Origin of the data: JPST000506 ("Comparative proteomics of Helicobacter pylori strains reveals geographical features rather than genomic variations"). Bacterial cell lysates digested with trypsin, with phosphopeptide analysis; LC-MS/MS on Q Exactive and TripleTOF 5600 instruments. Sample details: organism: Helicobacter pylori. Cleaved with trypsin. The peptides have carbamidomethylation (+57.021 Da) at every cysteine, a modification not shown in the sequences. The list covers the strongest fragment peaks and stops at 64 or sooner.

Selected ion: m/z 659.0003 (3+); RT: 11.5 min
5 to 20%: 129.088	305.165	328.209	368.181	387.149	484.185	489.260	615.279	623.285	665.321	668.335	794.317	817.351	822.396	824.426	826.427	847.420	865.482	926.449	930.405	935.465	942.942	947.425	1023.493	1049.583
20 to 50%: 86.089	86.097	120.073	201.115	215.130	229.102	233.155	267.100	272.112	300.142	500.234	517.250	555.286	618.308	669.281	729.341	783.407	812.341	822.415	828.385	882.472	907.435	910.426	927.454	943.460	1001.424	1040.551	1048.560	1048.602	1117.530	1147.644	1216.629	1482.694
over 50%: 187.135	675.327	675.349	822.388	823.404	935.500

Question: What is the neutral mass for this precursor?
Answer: 1973.979 Da = 3 × (m/z − 1.00728).

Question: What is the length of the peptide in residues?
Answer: 18 residues long.

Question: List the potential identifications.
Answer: NTGNIDNVVLIFGESLNR (99%)

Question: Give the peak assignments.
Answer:
489.260: y(4)
618.308: y(5)
675.349: y(6)
822.415: y(7)
935.500: y(8)
1048.560: y(9)
1147.644: y(10)
387.149: b(4)
500.234: b(5)
615.279: b(6)
729.341: b(7)
828.385: b(8)
927.454: b(9)
1040.551: b(10)
910.426: b(9)-NH3
1023.493: b(10)-NH3
86.097: L/I immonium

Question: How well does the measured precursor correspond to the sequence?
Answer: The error is -19.2 ppm relative to the theoretical m/z of 659.0130.

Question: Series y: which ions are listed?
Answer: y4, y5, y6, y7, y8, y9 and y10.

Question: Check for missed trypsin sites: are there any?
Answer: Missed sites: 0.